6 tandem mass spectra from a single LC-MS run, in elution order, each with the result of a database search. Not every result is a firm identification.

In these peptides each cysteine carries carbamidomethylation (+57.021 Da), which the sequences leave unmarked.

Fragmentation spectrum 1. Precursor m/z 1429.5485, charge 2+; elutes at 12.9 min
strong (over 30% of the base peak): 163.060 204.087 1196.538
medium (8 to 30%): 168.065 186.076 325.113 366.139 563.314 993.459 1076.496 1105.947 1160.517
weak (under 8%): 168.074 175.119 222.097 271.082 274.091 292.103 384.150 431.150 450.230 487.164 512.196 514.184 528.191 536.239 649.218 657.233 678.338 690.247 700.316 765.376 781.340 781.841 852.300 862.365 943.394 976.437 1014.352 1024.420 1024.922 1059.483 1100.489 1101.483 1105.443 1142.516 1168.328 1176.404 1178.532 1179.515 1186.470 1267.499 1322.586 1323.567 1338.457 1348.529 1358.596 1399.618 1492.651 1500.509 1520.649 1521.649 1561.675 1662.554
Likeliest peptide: NNSDISSTR with an N-glycan of about 1865 Da, composition not settled
Confidence: 90%
Matched peaks: 175.119: y1+; 450.230: y4+; 563.314: y5+; 678.338: y6+; 765.376: y7+; 431.150: b4+; 168.065: HexNAc-2H2O; 186.076: HexNAc-H2O; 204.087: HexNAc; 366.139: HexHexNAc; 528.191: Hex2HexNAc; 700.316: Y2++; 781.340: Y3++; 862.365: Y4++; 943.394: Y5++; 993.459: Y0+; 1196.538: Y1+; 1399.618: Y2+; 1561.675: Y3+; 781.841: Y3++ iso1

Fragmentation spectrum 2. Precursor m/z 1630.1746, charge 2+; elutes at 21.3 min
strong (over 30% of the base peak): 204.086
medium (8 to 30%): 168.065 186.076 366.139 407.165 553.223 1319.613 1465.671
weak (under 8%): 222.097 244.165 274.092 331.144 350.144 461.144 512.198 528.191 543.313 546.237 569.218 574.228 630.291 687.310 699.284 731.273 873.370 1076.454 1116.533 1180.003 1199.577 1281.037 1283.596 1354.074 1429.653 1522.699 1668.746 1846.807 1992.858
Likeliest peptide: NECGILADPK with an N-glycan of about 2143 Da, composition not settled
Confidence: 90%
Matched peaks: 244.165: y2+; 543.313: y5+; 461.144: b4+; 574.228: b5+; 687.310: b6+; 873.370: b8+; 546.237: a5+; 168.065: HexNAc-2H2O; 186.076: HexNAc-H2O; 204.086: HexNAc; 366.139: HexHexNAc; 512.198: HexHexNAcFuc; 528.191: Hex2HexNAc; 1116.533: Y0+; 1319.613: Y1+; 1465.671: Y1+Fuc+; 1522.699: Y2+; 1668.746: Y2+Fuc+; 1846.807: Y4+; 331.144: internal CGI

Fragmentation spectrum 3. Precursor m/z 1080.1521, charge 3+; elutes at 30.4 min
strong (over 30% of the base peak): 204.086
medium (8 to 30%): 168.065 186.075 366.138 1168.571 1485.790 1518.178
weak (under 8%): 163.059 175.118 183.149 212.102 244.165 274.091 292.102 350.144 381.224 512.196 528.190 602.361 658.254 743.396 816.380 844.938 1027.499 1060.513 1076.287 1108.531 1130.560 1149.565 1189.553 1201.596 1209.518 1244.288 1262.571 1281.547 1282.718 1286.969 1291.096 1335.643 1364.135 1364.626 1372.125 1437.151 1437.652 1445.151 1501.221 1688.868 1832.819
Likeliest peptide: AEFNITLIHPK with an N-glycan of about 1956 Da, composition not settled
Confidence: 90%
Matched peaks: 244.165: y2+; 381.224: y3+; 168.065: HexNAc-2H2O; 186.075: HexNAc-H2O; 204.086: HexNAc; 366.138: HexHexNAc; 512.196: HexHexNAcFuc; 528.190: Hex2HexNAc; 743.396: Y1++; 844.938: Y2++; 1282.718: Y0+; 1485.790: Y1+; 1688.868: Y2+

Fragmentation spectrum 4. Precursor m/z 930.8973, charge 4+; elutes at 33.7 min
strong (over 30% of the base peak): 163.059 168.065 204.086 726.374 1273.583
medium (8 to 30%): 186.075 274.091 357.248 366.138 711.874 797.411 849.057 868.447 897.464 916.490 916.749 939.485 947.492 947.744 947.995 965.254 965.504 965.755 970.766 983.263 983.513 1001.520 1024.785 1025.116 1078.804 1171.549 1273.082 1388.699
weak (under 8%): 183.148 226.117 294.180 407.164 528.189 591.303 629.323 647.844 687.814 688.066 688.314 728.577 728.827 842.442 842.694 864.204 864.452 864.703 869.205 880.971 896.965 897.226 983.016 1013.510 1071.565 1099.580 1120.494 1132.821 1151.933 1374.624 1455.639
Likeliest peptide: unknown

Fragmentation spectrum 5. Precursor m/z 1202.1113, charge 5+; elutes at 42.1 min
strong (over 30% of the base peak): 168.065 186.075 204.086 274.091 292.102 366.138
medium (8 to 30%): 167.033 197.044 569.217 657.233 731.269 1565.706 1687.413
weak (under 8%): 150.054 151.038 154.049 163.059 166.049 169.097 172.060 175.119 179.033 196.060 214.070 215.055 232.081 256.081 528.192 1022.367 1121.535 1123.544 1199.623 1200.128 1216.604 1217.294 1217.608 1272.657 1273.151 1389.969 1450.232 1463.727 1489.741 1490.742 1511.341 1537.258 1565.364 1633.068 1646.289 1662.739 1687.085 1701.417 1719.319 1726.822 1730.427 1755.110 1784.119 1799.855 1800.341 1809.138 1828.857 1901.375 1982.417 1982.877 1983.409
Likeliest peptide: no peptide assigned

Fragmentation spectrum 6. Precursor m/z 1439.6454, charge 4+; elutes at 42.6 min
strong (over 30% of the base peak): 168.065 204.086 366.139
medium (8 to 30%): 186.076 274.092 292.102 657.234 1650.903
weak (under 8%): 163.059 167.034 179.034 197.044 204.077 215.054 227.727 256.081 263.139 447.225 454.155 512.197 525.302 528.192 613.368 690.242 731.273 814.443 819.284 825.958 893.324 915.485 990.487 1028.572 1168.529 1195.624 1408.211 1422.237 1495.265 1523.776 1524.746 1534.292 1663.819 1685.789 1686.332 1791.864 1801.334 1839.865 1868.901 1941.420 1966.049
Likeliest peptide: SNYTPITNVPPEVTVLTNSPVELR, glycosylated (about 3115 Da of glycan, composition uncertain)
Confidence: 90%
Matched peaks: 613.368: y5+; 814.443: y7+; 915.485: y8+; 1028.572: y9+; 1650.903: y15+; 825.958: y15++; 990.487: b9+; 168.065: HexNAc-2H2O; 186.076: HexNAc-H2O; 204.086: HexNAc; 366.139: HexHexNAc; 512.197: HexHexNAcFuc; 528.192: Hex2HexNAc; 1422.237: Y1++; 1495.265: Y1+Fuc++; 1523.776: Y2++; 525.302: internal PITNV

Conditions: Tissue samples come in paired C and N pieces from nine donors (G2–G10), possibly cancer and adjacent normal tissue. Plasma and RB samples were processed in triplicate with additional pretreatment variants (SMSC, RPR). Cleavage enzyme: trypsin. The fragments were produced by HCD.